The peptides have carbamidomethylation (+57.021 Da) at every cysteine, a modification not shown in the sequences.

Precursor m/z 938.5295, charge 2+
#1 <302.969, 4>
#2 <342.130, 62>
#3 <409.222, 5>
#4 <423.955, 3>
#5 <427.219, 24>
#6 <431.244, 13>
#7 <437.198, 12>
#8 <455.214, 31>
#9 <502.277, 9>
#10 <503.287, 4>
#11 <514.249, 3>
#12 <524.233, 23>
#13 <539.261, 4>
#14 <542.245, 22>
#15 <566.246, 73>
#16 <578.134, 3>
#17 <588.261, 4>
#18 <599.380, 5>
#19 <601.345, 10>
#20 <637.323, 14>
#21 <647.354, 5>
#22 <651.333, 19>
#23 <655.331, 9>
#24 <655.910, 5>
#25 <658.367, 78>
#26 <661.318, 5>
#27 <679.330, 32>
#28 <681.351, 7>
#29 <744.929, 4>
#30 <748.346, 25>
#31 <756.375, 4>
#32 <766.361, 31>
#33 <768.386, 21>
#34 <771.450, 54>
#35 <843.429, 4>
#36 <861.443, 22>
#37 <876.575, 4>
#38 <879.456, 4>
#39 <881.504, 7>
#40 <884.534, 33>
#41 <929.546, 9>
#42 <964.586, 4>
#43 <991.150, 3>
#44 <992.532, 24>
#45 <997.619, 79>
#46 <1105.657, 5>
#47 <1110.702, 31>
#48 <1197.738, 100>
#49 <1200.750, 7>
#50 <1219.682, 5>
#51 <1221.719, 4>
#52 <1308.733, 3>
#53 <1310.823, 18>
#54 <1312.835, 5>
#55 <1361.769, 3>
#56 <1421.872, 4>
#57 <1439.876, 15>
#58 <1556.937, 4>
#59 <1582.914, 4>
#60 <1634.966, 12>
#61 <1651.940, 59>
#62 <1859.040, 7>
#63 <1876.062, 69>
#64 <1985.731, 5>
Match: (pyro)-EIPDEISILLLGVAHFK
Posterior probability: 75%
Could also be: other - 25%
Peaks accounted for: 1197.738 (y11), 997.619 (y9), 658.367 (y6), 566.246 (b5), 1876.062 (parent), 342.130 (PDE internal), 1651.940 (y15), 771.450 (y7), 884.534 (y8), 679.330 (b6), 766.361 (b7), 455.214 (IPDE internal), 1110.702 (y10), 748.346 (b7-H2O), 992.532 (b9), 542.245 (PDEIS internal), 861.443 (b8-H2O), 651.333 (a6), 1310.823 (y12), 431.244 (y3), 437.198 (b4), 601.345 (y5), 655.331 (PDEISI internal), 502.277 (y4), 655.910 (y12²⁺), 661.318 (b6-H2O)

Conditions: Source species: Homo sapiens. The digest was prepared with trypsin. The instrument was maXis.